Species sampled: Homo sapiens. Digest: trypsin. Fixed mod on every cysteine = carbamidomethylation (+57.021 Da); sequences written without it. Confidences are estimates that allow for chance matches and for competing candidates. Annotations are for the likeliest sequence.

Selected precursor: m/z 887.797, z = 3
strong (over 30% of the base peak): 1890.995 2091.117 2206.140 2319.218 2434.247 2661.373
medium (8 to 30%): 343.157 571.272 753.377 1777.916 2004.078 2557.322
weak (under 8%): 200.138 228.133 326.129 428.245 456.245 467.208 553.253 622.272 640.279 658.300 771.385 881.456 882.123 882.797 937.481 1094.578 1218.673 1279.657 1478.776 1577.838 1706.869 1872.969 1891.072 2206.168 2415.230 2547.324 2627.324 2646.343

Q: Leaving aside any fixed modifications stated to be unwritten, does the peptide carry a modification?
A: The answer is no.

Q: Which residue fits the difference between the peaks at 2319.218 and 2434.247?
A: gap=115.029; residue=aspartate (D); residue mass=115.027

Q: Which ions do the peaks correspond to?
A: 1478.776: y12 | 1577.838: y13 +V | 1706.869: y14 +E | 1777.916: y15 +A | 1890.995: y16 +I | 2004.078: y17 +I | 2091.117: y18 +S | 2206.140: y19 +D | 2319.218: y20 +L | 2434.247: y21 +D | 2547.324: y22 +L | 228.133: b2 +NL | 343.157: b3 +D | 456.245: b4 +L | 571.272: b5 +D | 658.300: b6 +S | 771.385: b7 +I | 1872.969: y16-H2O | 1094.578: y19-H2O++ | 326.129: b3-NH3 | 553.253: b5-H2O | 753.377: b7-H2O | 937.481: b9-H2O | 200.138: a2 | 882.123: precursor-NH3+++ | 2661.373: precursor

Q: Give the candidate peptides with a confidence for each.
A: NLDLDSIIAEVKAQYEEIAQRSR
Assignment confidence: 90%
Not ruled out: NLDLDSIIAEVRAQYEEIAQRSK (10%)